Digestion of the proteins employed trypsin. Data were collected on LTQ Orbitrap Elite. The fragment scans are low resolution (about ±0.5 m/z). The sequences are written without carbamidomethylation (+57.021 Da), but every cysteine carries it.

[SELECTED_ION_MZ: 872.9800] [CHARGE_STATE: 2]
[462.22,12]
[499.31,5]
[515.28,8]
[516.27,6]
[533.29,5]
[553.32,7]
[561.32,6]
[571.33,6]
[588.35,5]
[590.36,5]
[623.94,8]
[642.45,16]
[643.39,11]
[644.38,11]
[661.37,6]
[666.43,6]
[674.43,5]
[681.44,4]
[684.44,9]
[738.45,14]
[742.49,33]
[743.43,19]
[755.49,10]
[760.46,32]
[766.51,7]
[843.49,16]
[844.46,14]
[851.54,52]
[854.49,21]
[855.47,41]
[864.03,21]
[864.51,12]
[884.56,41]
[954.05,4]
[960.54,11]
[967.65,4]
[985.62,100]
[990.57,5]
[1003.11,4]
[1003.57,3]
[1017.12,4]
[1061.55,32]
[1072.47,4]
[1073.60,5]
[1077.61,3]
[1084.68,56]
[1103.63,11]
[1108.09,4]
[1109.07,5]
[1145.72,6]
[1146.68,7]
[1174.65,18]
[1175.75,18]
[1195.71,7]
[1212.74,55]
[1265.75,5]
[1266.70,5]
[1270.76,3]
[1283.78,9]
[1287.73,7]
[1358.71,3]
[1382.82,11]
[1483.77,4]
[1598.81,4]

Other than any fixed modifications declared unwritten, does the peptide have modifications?
No, nothing to report.

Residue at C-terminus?
Lysine (K).

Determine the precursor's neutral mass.
1743.945 Da, which is the difference m/z − 1.00728 multiplied by 2.

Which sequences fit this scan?
FNTGLQVTPILVEADK 0.99

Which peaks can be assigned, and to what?
462.22 (y(4)); 515.28 (b(5)-H2O); 533.29 (b(5)); 561.32 (y(5)); 661.37 (b(6)); 674.43 (y(6)); 742.49 (y(14)++ or b(7)-H2O); 760.46 (b(7)); 843.49 (b(8)-H2O); 864.03 (prec-H2O++); 884.56 (y(8)); 967.65 (y(9)-H2O); 985.62 (y(9)); 1084.68 (y(10)); 1195.71 (y(11)-NH3); 1212.74 (y(11)); 1265.75 (b(12)-H2O); 1283.78 (b(12)); 1382.82 (y(13)); 1598.81 (b(15))

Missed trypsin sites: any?
No.

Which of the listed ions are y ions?
y4, y5, y6, y8, y9, y10, y11 and y13.

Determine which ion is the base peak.
m/z 985.62 corresponds to y(9), i.e. the last 9 residues (TPILVEADK), charge 1+.

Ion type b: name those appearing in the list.
b5, b6, b7, b12 and b15.